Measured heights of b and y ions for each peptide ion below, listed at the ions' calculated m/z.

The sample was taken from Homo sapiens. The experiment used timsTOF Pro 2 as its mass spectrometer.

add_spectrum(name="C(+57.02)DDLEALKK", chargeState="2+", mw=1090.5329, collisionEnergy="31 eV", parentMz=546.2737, peak_list=[(276.065, 75, "b2"), (388.292, 36, "y3"), (391.092, 59, "b3"), (459.329, 100, "y4"), (504.176, 56, "b4"), (588.372, 47, "y5"), (633.218, 38, "b5"), (701.456, 44, "y6"), (704.256, 28, "b6"), (816.483, 65, "y7"), (931.509, 57, "y8"), (945.435, 63, "b8")])

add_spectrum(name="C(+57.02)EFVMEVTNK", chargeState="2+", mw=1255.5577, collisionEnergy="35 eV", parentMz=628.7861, peak_list=[(261.156, 52, "y2"), (290.081, 83, "b2"), (362.203, 42, "y3"), (437.149, 32, "b3"), (461.272, 66, "y4"), (536.217, 53, "b4"), (590.314, 52, "y5"), (667.258, 36, "b5"), (721.355, 68, "y6"), (796.300, 26, "b6"), (820.423, 74, "y7"), (895.369, 26, "b7"), (967.492, 100, "y8"), (1096.534, 28, "y9"), (1110.459, 13, "b9")])

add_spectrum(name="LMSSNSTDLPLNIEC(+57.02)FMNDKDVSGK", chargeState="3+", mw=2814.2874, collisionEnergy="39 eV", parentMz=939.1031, peak_list=[(245.132, 77, "b2"), (332.164, 44, "b3"), (390.235, 91, "y4"), (419.196, 10, "b4"), (533.239, 69, "b5"), (620.271, 78, "b6"), (633.357, 17, "y6"), (715.308, 66, "y12++"), (721.319, 39, "b7"), (828.871, 84, "y14++"), (836.345, 39, "b8"), (862.427, 53, "y8"), (933.940, 77, "y16++"), (949.430, 100, "b9"), (990.482, 69, "y17++"), (1047.995, 79, "y18++"), (1098.519, 73, "y19++"), (1140.535, 21, "y10"), (1142.035, 75, "y20++"), (1199.057, 63, "y21++"), (1242.573, 58, "y22++"), (1273.609, 79, "b12"), (1286.089, 73, "y23++"), (1351.609, 39, "y24++")])

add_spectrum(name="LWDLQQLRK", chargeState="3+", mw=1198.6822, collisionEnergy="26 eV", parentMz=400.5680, peak_list=[(300.171, 58, "b2"), (303.214, 51, "y2"), (415.198, 42, "b3"), (416.298, 100, "y3"), (450.767, 66, "y7++"), (527.296, 30, "b8++"), (528.282, 25, "b4"), (544.357, 52, "y4"), (672.415, 95, "y5"), (784.399, 27, "b6"), (785.499, 51, "y6"), (900.526, 83, "y7")])

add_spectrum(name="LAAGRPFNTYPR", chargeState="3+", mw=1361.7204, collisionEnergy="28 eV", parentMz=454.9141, peak_list=[(536.283, 19, "y4"), (554.288, 24, "y9++"), (589.807, 90, "y10++"), (625.325, 100, "y11++"), (650.326, 20, "y5"), (797.394, 7, "y6"), (894.447, 37, "y7"), (1091.563, 4, "b10")])

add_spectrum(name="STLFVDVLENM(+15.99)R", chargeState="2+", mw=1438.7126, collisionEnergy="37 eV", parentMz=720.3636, peak_list=[(436.197, 94, "y3"), (663.335, 100, "b6"), (678.324, 53, "y5"), (762.403, 67, "b7"), (777.392, 36, "y6"), (991.488, 98, "y8"), (1138.556, 50, "y9"), (1265.608, 33, "b11")])

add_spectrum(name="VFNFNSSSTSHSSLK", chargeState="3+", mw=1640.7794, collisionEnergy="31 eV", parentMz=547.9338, peak_list=[(260.197, 38, "y2"), (347.229, 20, "y3"), (361.187, 31, "b3"), (423.719, 59, "y8++"), (434.261, 27, "y4"), (467.235, 56, "y9++"), (510.751, 66, "y10++"), (567.773, 57, "y11++"), (571.320, 57, "y5"), (641.307, 29, "y12++"), (658.352, 74, "y6"), (698.329, 42, "y13++"), (759.400, 34, "y7"), (771.863, 26, "y14++"), (846.432, 39, "y8"), (933.464, 50, "y9"), (1020.496, 75, "y10"), (1134.539, 100, "y11"), (1281.607, 30, "y12")])

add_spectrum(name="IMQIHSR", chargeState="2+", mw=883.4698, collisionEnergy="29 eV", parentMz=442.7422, peak_list=[(245.132, 54, "b2"), (373.190, 32, "b3"), (399.210, 30, "y3"), (512.294, 62, "y4"), (623.333, 36, "b5"), (640.353, 100, "y5"), (771.393, 39, "y6")])

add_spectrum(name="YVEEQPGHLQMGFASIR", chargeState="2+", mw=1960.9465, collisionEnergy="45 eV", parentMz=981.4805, peak_list=[(649.283, 54, "b5"), (746.336, 47, "b6"), (909.461, 47, "y8"), (940.416, 100, "b8"), (1022.545, 61, "y9"), (1053.500, 42, "b9"), (1313.678, 90, "y12")])

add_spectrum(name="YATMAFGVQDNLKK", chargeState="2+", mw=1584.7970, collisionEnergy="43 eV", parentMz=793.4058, peak_list=[(235.108, 94, "b2"), (336.155, 84, "b3"), (467.196, 100, "b4"), (502.335, 63, "y4"), (538.233, 76, "b5"), (617.362, 51, "y5"), (685.301, 21, "b6"), (745.420, 74, "y6"), (844.489, 47, "y7"), (901.510, 89, "y8"), (969.450, 46, "b9"), (1048.579, 53, "y9"), (1084.477, 34, "b10"), (1119.616, 37, "y10"), (1198.520, 57, "b11"), (1250.656, 52, "y11"), (1422.741, 76, "y13")])

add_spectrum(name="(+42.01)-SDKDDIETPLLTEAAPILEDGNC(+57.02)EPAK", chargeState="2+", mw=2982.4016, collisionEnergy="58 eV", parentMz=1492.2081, peak_list=[(315.203, 69, "y3"), (444.245, 88, "y4"), (603.226, 100, "b5"), (775.340, 73, "y7"), (946.400, 35, "b8"), (1156.537, 22, "b10"), (1342.631, 47, "y12"), (1413.668, 71, "y13"), (1484.705, 65, "y14")])

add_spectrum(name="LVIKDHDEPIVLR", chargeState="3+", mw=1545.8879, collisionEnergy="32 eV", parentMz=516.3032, peak_list=[(213.160, 6, "b2"), (299.208, 41, "y5++"), (353.716, 30, "b6++"), (387.271, 15, "y3"), (411.229, 38, "b7++"), (421.243, 29, "y7++"), (489.772, 29, "y8++"), (500.355, 36, "y4"), (524.277, 34, "b9++"), (547.285, 41, "y9++"), (569.366, 12, "b5"), (580.819, 26, "b10++"), (597.408, 22, "y5"), (611.333, 81, "y10++"), (667.875, 38, "y11++"), (706.425, 24, "b6"), (717.409, 44, "y12++"), (726.451, 100, "y6"), (821.452, 18, "b7"), (841.478, 19, "y7"), (950.494, 20, "b8"), (978.537, 30, "y8"), (1047.547, 21, "b9"), (1093.564, 26, "y9"), (1221.659, 17, "y10")])